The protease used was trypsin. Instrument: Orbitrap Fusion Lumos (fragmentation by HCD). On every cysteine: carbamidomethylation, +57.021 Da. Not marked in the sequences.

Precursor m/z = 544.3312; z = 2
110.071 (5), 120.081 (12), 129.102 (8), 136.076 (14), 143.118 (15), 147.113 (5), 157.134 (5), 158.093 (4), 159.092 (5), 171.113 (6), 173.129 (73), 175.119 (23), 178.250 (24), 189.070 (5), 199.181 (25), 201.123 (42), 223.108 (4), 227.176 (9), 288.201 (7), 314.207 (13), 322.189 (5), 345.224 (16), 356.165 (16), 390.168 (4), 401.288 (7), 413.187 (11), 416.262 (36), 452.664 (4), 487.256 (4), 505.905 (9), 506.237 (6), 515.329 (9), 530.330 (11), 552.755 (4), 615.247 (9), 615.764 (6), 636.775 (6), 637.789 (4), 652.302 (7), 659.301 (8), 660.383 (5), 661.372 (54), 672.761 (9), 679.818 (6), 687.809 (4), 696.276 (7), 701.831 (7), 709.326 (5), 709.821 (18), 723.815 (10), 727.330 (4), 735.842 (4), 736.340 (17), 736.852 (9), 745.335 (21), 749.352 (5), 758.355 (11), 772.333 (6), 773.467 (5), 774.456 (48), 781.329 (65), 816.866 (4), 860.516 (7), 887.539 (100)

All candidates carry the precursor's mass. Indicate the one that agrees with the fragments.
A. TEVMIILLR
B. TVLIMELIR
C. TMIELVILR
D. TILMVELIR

B fits best.

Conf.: confident
Fragment assignments: 887.54 -> y7+, 173.13 -> a2+, 661.37 -> y5+, 774.46 -> y6+, 201.12 -> b2+, 199.18 -> int. LI-CO, 175.12 -> y1+, 314.21 -> b3+, 530.33 -> y4+, 227.18 -> int. LI, 288.20 -> y2+, 401.29 -> y3+, 158.09 -> y1-NH3+, 487.26 -> int. LIME